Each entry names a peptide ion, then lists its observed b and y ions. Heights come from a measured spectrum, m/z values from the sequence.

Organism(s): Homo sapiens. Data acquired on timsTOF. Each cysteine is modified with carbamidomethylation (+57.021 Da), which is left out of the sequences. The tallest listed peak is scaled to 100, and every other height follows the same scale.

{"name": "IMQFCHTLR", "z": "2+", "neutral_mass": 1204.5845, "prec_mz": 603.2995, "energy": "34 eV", "ms2": [[245.1318, 37, "b_2"], [373.1904, 46, "b_3"], [389.2507, 37, "y_3"], [526.3096, 49, "y_4"], [686.3403, 71, "y_5"], [833.4087, 100, "y_6"], [961.4672, 60, "y_7"], [1031.4801, 67, "b_8"], [1092.5077, 67, "y_8"]]}

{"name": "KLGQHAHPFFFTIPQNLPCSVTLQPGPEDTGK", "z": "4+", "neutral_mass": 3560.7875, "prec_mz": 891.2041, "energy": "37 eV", "ms2": [[400.6929, 73, "y_8++"], [420.2089, 36, "y_4"], [564.3253, 42, "b_5"], [582.3091, 10, "b_10++"], [646.3043, 17, "y_6"], [655.8433, 48, "b_11++"], [703.3257, 16, "y_7"], [706.3671, 22, "b_12++"], [762.9092, 29, "b_13++"], [772.4213, 34, "b_7"], [793.3799, 16, "y_15++"], [800.3785, 100, "y_8"], [811.4355, 34, "b_14++"], [875.4648, 38, "b_15++"], [928.4371, 10, "y_9"], [932.4863, 37, "b_16++"], [989.0283, 31, "b_17++"], [1041.5211, 10, "y_10"], [1076.0411, 32, "y_20++"], [1117.5701, 31, "b_19++"], [1126.5649, 17, "y_21++"], [1142.5688, 5, "y_11"], [1210.6202, 24, "b_21++"], [1241.6372, 13, "y_12"], [1381.7155, 39, "b_24++"], [1585.7527, 25, "y_15"]]}

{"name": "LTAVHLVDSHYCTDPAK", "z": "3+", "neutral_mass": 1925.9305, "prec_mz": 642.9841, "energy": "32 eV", "ms2": [[286.1761, 21, "b_3"], [315.2027, 100, "y_3"], [427.6893, 35, "y_7++"], [430.2296, 35, "y_4"], [522.3035, 27, "b_5"], [531.2773, 32, "y_5"], [537.2905, 39, "b_10++"], [539.7347, 35, "y_9++"], [597.2482, 37, "y_10++"], [618.8222, 39, "b_11++"], [635.3875, 30, "b_6"], [646.7824, 35, "y_11++"], [691.3080, 20, "y_6"], [703.3245, 43, "y_12++"], [734.4559, 32, "b_7"], [771.8539, 39, "y_13++"], [806.8749, 28, "b_14++"], [821.3881, 22, "y_14++"], [849.4829, 43, "b_8"], [854.3713, 30, "y_7"], [855.4012, 27, "b_15++"], [856.9067, 19, "y_15++"], [890.9198, 36, "b_16++"], [907.4305, 27, "y_16++"], [936.5149, 42, "b_9"], [991.4302, 21, "y_8"], [1193.4891, 8, "y_10"], [1405.6416, 13, "y_12"]]}

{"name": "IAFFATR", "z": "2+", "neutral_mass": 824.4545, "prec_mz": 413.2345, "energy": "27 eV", "ms2": [[347.2037, 21, "y_3"], [494.2722, 100, "y_4"], [550.3024, 42, "b_5"], [641.3406, 96, "y_5"], [712.3777, 17, "y_6"]]}

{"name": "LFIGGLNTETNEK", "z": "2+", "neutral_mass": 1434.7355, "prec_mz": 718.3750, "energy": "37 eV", "ms2": [[261.1598, 81, "b_2"], [390.1983, 100, "y_3"], [491.2460, 57, "y_4"], [715.4138, 8, "b_7"], [835.3792, 29, "y_7"], [948.4633, 80, "y_8"], [1005.4847, 39, "y_9"], [1062.5062, 34, "y_10"], [1175.5902, 32, "y_11"]]}